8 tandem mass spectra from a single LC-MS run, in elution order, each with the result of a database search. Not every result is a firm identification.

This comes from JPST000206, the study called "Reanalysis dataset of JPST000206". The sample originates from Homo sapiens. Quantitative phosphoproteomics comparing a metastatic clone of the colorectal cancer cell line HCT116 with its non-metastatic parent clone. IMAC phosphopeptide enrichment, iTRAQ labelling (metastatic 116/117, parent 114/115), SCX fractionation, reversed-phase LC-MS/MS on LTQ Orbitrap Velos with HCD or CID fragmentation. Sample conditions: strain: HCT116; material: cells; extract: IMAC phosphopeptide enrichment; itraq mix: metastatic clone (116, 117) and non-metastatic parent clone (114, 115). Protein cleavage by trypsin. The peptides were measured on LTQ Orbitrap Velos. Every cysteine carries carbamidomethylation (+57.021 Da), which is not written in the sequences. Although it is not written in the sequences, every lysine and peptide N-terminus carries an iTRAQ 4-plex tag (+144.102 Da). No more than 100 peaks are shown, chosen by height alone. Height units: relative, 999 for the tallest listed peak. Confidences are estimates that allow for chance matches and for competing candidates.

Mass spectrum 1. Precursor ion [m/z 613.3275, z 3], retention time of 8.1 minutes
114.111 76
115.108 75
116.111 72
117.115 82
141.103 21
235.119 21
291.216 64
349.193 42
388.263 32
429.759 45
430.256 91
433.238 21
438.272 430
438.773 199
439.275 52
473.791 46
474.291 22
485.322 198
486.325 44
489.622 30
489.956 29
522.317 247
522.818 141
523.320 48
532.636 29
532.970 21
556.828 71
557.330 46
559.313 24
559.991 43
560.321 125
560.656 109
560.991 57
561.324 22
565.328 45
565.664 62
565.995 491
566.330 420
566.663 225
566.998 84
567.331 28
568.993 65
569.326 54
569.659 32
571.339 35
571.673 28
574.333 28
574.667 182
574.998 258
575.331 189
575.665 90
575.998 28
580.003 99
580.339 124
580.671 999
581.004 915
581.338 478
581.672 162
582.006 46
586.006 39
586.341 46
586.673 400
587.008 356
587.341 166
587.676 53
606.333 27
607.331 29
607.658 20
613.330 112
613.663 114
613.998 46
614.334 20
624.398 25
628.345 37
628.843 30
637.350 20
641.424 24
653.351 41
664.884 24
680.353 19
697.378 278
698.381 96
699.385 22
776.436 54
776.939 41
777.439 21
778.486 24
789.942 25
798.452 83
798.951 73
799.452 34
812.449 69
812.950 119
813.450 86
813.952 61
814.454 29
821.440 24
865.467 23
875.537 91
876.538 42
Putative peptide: ERPTS(+79.97)PAPHRPPK
P(correct): 98%
Precursor mass error: +0.2 ppm; Explained intensity: 53%; Bond coverage: 8 of 12
Peaks accounted for:
mz,ion
580.671,precursor-H3PO4+++
581.004,precursor-H3PO4+++ iso1
581.338,precursor-H3PO4+++ iso2
438.272,y_6++
697.378,b_5-H3PO4+
522.317,y_8++
438.773,y_6++ iso1
485.322,y_3+
581.672,precursor-H3PO4+++ iso3
522.818,y_8++ iso1
613.663,precursor+++ iso1
613.330,precursor+++
698.381,b_5-H3PO4+ iso1
875.537,y_6+
430.256,b_2+
117.115,tag reporter
114.111,tag reporter
115.108,tag reporter
116.111,tag reporter
556.828,y_9-H3PO4++
291.216,y_1+
439.275,y_6++ iso2
523.320,y_8++ iso2
473.791,y_7++
613.998,precursor+++ iso2
557.330,y_9-H3PO4++ iso1
429.759,y_6-NH3++
486.325,y_3+ iso1
349.193,b_5-H3PO4++
876.538,y_6+ iso1
607.331,precursor-H2O+++
624.398,y_4-NH3+
641.424,y_4+
778.486,y_5+
559.313,internal-PAPHR
865.467,b_7-H3PO4+
699.385,b_5-H3PO4+ iso2
474.291,y_7++ iso1
235.119,internal-PH
433.238,b_7-H3PO4++
614.334,precursor+++ iso3
607.658,precursor-NH3+++

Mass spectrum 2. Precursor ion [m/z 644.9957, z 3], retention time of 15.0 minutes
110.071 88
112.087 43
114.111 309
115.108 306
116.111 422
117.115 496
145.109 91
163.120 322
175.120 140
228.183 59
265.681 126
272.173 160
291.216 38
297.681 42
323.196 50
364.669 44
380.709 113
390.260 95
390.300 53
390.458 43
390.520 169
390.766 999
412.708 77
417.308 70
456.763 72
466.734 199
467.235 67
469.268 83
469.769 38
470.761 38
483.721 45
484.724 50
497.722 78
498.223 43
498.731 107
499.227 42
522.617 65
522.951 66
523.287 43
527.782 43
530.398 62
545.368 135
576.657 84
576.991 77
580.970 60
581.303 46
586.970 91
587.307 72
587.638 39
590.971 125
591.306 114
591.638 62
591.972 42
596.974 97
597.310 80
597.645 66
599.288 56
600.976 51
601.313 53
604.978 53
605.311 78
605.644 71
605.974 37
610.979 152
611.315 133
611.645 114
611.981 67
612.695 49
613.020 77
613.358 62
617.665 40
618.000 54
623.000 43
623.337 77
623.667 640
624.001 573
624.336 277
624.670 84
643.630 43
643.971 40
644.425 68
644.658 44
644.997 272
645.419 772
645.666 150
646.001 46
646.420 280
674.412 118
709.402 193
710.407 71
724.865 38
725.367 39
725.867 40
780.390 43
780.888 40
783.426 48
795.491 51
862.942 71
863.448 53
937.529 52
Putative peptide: KIYEDGDDDM(+15.99)KR
P(correct): 80%
Alternative assignments: anything else, 20%
Peaks accounted for:
mz,ion
623.667,precursor-CH4SO+++
624.001,precursor-CH4SO+++ iso1
117.115,tag reporter
116.111,tag reporter
114.111,tag reporter
115.108,tag reporter
624.336,precursor-CH4SO+++ iso2
644.997,precursor+++
466.734,y_7-CH4SO++
175.120,y_1+
265.681,y_3-CH4SO++
380.709,y_5-CH4SO++
498.731,y_7++
145.109,intact tag
624.670,precursor-CH4SO+++ iso3
469.268,b_5++
412.708,y_5++
417.308,b_1+
467.235,y_7-CH4SO++ iso1
530.398,b_2+
937.529,b_5+
112.087,R-NH3 immonium
499.227,y_7++ iso1
297.681,y_3++
469.769,b_5++ iso1

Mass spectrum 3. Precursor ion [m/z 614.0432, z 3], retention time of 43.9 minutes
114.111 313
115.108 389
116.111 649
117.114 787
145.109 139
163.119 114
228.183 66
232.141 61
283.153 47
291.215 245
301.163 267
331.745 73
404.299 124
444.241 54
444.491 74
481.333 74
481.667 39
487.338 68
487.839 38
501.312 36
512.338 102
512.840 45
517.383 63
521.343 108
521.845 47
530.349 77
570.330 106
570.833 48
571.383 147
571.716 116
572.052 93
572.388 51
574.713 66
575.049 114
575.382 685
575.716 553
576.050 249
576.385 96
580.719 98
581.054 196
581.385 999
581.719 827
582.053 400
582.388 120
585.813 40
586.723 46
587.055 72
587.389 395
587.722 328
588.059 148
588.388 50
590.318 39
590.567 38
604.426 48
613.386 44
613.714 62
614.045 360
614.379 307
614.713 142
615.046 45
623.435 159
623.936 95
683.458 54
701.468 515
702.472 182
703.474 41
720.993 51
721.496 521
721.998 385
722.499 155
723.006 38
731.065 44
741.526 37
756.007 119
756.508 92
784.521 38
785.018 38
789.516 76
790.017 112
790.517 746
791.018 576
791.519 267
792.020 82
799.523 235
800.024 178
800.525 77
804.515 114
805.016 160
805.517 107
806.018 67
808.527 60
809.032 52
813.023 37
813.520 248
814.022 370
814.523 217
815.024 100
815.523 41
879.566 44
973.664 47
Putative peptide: SS(+79.97)PVKKPSLLK
P(correct): 95%
Precursor mass error: -0.2 ppm; Explained intensity: 54%; Bond coverage: 8 of 10; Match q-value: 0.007
Peaks accounted for:
mz,ion
581.385,precursor-H3PO4+++
581.719,precursor-H3PO4+++ iso1
117.114,tag reporter
116.111,tag reporter
721.496,y_9++
701.468,y_5+
582.053,precursor-H3PO4+++ iso2
587.389,y_4-NH3+
115.108,tag reporter
721.998,y_9++ iso1
614.045,precursor+++
114.111,tag reporter
614.379,precursor+++ iso1
301.163,b_2-H3PO4+
291.215,y_1+
702.472,y_5+ iso1
623.435,y_7++
722.499,y_9++ iso2
614.713,precursor+++ iso2
145.109,intact tag
404.299,y_2+
582.388,precursor-H3PO4+++ iso3
756.007,y_10-H3PO4++
521.343,b_6-H3PO4++
570.330,b_6++
623.936,y_7++ iso1
756.508,y_10-H3PO4++ iso1
481.333,y_9+++
487.338,y_6++
517.383,y_3+
232.141,b_1+
683.458,y_5-H2O+
588.388,y_4-NH3+ iso1
570.833,b_6++ iso1
973.664,y_6+
521.845,b_6-H3PO4++ iso1
615.046,precursor+++ iso3
703.474,y_5+ iso2
481.667,y_9+++ iso1
487.839,y_6++ iso1
723.006,y_9++ iso3
741.526,internal-PVKK

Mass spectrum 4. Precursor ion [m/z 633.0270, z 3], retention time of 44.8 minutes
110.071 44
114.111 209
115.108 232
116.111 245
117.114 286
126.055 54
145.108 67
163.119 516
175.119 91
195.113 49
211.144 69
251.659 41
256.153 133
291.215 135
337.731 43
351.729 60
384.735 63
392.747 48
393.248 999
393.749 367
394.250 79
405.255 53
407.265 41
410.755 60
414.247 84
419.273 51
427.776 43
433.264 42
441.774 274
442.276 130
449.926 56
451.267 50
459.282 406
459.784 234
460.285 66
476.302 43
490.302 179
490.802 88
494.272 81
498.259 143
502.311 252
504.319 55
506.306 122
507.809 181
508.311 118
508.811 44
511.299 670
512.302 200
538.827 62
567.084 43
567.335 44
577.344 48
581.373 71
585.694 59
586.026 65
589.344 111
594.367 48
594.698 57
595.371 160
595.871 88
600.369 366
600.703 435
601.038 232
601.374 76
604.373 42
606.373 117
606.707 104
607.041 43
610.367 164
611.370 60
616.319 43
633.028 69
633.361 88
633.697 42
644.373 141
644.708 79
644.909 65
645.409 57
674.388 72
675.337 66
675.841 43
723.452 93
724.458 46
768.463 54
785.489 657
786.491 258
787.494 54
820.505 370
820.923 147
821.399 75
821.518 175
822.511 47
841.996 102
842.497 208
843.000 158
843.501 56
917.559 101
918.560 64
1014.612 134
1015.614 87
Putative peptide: RKET(+79.97)PPPLVPPAAR
P(correct): 98%
Precursor mass error: +0.1 ppm; Explained intensity: 72%; Bond coverage: 9 of 13; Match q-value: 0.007
Peaks accounted for:
mz,ion
393.248,b_4-H3PO4++
511.299,y_5+
785.489,b_4-H3PO4+
600.703,precursor-H3PO4+++ iso1
459.282,y_9++
820.505,y_8+
393.749,b_4-H3PO4++ iso1
600.369,precursor-H3PO4+++
117.114,tag reporter
441.774,b_5-H3PO4++
786.491,b_4-H3PO4+ iso1
116.111,tag reporter
459.784,y_9++ iso1
115.108,tag reporter
601.038,precursor-H3PO4+++ iso2
114.111,tag reporter
512.302,y_5+ iso1
507.809,y_10++
490.302,b_6-H3PO4++
821.518,y_8+ iso1
610.367,y_6+
595.371,b_8-H3PO4++
1014.612,y_10+
256.153,y_5++
442.276,b_5-H3PO4++ iso1
508.311,y_10++ iso1
917.559,y_9+
723.452,y_7+
175.119,y_1+
595.871,b_8-H3PO4++ iso1
633.361,precursor+++ iso1
490.802,b_6-H3PO4++ iso1
1015.614,y_10+ iso1
414.247,y_4+
494.272,y_5-NH3+
394.250,b_4-H3PO4++ iso2
601.374,internal-PPPLVP
211.144,internal-PL
633.028,precursor+++
145.108,intact tag
460.285,y_9++ iso2
644.909,b_9-H3PO4++
918.560,y_9+ iso1
538.827,b_7-H3PO4++
351.729,b_3++
410.755,y_8++
611.370,y_6+ iso1
645.409,b_9-H3PO4++ iso1
504.319,internal-PPPLV
787.494,b_4-H3PO4+ iso2
405.255,internal-PPPL
195.113,internal-PP
822.511,y_8+ iso2
724.458,y_7+ iso1
508.811,y_10++ iso2
633.697,precursor+++ iso2
407.265,internal-PPLV

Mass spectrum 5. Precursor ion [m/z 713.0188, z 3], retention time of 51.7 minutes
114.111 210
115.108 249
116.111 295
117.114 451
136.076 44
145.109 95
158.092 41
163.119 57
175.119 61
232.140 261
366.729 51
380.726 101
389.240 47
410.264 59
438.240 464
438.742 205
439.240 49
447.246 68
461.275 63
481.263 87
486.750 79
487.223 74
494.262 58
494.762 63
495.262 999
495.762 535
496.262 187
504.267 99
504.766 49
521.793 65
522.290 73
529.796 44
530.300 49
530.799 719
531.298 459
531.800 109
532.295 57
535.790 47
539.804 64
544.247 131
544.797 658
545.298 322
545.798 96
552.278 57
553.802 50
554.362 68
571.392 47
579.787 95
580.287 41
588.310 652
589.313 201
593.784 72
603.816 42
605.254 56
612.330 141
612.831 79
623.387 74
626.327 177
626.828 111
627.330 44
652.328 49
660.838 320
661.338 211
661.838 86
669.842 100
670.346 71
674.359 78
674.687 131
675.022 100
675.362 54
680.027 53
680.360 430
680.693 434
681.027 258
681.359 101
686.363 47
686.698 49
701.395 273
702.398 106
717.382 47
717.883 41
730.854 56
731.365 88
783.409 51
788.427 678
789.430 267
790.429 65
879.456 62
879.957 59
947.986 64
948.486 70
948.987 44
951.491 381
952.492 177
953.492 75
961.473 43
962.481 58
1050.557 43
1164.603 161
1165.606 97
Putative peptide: HKS(+79.97)HDNVYSLGGLEGR
P(correct): 99%
Precursor mass error: -0.5 ppm; Explained intensity: 69%; Bond coverage: 9 of 15; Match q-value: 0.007
Peaks accounted for:
mz,ion
495.262,b_6-H3PO4++
788.427,y_8+
544.797,b_7-H3PO4++
588.310,y_6+
495.762,b_6-H3PO4++ iso1
438.240,b_5-H3PO4++
117.114,tag reporter
680.693,precursor-H3PO4+++ iso1
680.360,precursor-H3PO4+++
951.491,y_9+
545.298,b_7-H3PO4++ iso1
116.111,tag reporter
701.395,y_7+
789.430,y_8+ iso1
232.140,y_2+
681.027,precursor-H3PO4+++ iso2
115.108,tag reporter
114.111,tag reporter
438.742,b_5-H3PO4++ iso1
589.313,y_6+ iso1
496.262,b_6-H3PO4++ iso2
952.492,y_9+ iso1
626.327,b_8-H3PO4++
1164.603,y_11+
544.247,b_6++
626.828,b_8-H3PO4++ iso1
702.398,y_7+ iso1
380.726,b_4-H3PO4++
681.359,precursor-H3PO4+++ iso3
669.842,b_9-H3PO4++
1165.606,y_11+ iso1
545.798,b_7-H3PO4++ iso2
145.109,intact tag
953.492,y_9+ iso2
623.387,b_3-H3PO4+
593.784,b_7++
670.346,b_9-H3PO4++ iso1
554.362,b_2+
790.429,y_8+ iso2
879.456,y_15-H3PO4++
175.119,y_1+
879.957,y_15-H3PO4++ iso1
783.409,b_12-H3PO4++
439.240,b_5-H3PO4++ iso2
136.076,Y immonium
627.330,b_8-H3PO4++ iso2
1050.557,y_10+
158.092,y_1-NH3+

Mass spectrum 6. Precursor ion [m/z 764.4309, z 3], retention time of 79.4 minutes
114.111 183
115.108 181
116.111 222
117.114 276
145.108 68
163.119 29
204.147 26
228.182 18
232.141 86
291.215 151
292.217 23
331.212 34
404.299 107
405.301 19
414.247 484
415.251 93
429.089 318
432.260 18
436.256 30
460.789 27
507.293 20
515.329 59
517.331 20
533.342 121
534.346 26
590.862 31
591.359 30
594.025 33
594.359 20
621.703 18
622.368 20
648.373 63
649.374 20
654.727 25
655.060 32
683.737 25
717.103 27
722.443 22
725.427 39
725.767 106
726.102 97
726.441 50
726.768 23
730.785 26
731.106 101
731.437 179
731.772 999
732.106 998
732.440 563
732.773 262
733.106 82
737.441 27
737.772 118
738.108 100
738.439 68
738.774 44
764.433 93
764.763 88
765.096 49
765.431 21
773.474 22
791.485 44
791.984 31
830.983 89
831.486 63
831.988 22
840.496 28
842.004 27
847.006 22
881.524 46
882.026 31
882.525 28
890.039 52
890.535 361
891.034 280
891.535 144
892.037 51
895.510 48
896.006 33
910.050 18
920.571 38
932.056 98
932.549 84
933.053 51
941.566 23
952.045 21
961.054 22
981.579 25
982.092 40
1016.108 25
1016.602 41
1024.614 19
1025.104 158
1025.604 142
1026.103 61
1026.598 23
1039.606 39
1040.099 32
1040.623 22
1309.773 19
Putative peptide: SVT(+79.97)PTKEFLKDEIK
P(correct): 95%
Alternative assignments: SVTPT(+79.97)KEFLKDEIK, 5%
Precursor mass error: +1.6 ppm; Explained intensity: 75%; Bond coverage: 13 of 13
Peaks accounted for (first sequence):
mz,ion
731.772,precursor-H3PO4+++
732.106,precursor-H3PO4+++ iso1
732.440,precursor-H3PO4+++ iso2
414.247,b_3-H3PO4+
890.535,y_11++
891.034,y_11++ iso1
117.114,tag reporter
732.773,precursor-H3PO4+++ iso3
116.111,tag reporter
114.111,tag reporter
115.108,tag reporter
291.215,y_1+
891.535,y_11++ iso2
533.342,y_3+
404.299,y_2+
932.056,y_12-H3PO4++
764.433,precursor+++
415.251,b_3-H3PO4+ iso1
830.983,b_11-H3PO4++
764.763,precursor+++ iso1
232.141,b_1+
932.549,y_12-H3PO4++ iso1
145.108,intact tag
648.373,y_4+
831.486,b_11-H3PO4++ iso1
515.329,y_3-H2O+
933.053,y_12-H3PO4++ iso2
892.037,y_11++ iso3
765.096,precursor+++ iso2
895.510,b_12-H3PO4++
881.524,y_11-H2O++
791.485,y_9++
982.092,y_13-H3PO4++ iso1
920.571,y_5+
331.212,b_2+
594.025,y_11+++
896.006,b_12-H3PO4++ iso1
791.984,y_9++ iso1
882.026,y_11-H2O++ iso1
590.862,y_7++
591.359,y_7++ iso1
882.525,y_11-H2O++ iso2
842.004,y_10++
460.789,y_5++
534.346,y_3+ iso1
204.147,a_1+
981.579,y_13-H3PO4++
292.217,y_1+ iso1
773.474,b_10-H3PO4++
831.988,b_11-H3PO4++ iso2
765.431,precursor+++ iso3
952.045,b_13-H3PO4++
594.359,y_11+++ iso1
649.374,y_4+ iso1
517.331,y_6++
507.293,b_7-H3PO4++
405.301,y_2+ iso1
1309.773,y_8+

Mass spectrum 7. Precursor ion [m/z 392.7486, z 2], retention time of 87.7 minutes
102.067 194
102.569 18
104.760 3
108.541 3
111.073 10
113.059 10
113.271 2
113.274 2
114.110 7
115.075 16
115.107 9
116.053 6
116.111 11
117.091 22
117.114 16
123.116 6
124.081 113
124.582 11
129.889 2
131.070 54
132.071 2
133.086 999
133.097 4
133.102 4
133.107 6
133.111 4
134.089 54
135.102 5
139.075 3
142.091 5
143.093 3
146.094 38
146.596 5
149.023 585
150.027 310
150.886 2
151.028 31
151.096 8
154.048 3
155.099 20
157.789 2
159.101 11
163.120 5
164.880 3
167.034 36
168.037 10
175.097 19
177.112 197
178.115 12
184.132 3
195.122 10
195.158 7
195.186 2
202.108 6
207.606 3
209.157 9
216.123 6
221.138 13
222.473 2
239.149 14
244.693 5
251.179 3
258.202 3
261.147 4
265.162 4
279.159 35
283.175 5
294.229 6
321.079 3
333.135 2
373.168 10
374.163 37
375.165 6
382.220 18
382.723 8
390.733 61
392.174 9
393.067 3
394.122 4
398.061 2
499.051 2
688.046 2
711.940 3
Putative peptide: no confident match

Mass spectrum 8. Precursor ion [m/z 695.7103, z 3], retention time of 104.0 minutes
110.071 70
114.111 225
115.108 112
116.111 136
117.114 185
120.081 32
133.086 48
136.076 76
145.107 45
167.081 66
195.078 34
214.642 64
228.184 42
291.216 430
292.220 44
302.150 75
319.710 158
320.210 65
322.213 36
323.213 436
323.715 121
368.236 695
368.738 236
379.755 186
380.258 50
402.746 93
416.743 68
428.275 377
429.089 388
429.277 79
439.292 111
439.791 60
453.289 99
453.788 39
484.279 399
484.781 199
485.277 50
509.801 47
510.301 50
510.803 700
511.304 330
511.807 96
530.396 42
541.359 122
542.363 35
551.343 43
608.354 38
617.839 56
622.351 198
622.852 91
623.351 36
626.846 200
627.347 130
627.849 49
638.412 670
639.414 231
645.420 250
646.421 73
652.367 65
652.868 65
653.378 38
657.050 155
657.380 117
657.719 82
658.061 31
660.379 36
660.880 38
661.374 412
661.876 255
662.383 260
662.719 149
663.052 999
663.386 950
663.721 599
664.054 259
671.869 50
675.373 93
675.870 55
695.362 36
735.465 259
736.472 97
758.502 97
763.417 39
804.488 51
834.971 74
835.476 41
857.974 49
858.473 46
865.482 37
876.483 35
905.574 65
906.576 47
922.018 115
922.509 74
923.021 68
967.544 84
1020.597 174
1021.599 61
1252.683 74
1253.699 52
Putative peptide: LKDLFDYS(+79.97)PPLHK
P(correct): 99%
Precursor mass error: +0.8 ppm; Explained intensity: 76%; Bond coverage: 10 of 12
Peaks accounted for:
mz,ion
663.052,precursor-H3PO4+++
663.386,precursor-H3PO4+++ iso1
510.803,b_6++
368.236,y_5++
638.412,y_4+
663.721,precursor-H3PO4+++ iso2
323.213,b_3++
291.216,y_1+
484.279,y_7-H3PO4++
428.275,y_2+
511.304,b_6++ iso1
664.054,precursor-H3PO4+++ iso3
735.465,y_5+
645.420,b_3+
368.738,y_5++ iso1
639.414,y_4+ iso1
114.111,tag reporter
626.846,b_8-H3PO4++
484.781,y_7-H3PO4++ iso1
379.755,b_4++
117.114,tag reporter
1020.597,b_6+
319.710,y_4++
116.111,tag reporter
627.347,b_8-H3PO4++ iso1
541.359,y_3+
323.715,b_3++ iso1
115.108,tag reporter
453.289,b_5++
736.472,y_5+ iso1
758.502,b_4+
511.807,b_6++ iso2
402.746,y_6-H3PO4++
675.373,b_9-H3PO4++
967.544,y_7-H3PO4+
429.277,y_2+ iso1
136.076,Y immonium
1252.683,b_8-H3PO4+
646.421,b_3+ iso1
110.071,H immonium
320.210,y_4++ iso1
905.574,b_5+
214.642,y_2++
1021.599,b_6+ iso1
675.870,b_9-H3PO4++ iso1
1253.699,b_8-H3PO4+ iso1
804.488,y_6-H3PO4+
380.258,b_4++ iso1
485.277,y_7-H3PO4++ iso2
671.869,y_10-H3PO4++
627.849,b_8-H3PO4++ iso2
906.576,b_5+ iso1
145.107,intact tag
292.220,y_1+ iso1
530.396,b_2+
453.788,b_5++ iso1
865.482,y_12-H3PO4++
542.363,y_3+ iso1
120.081,F immonium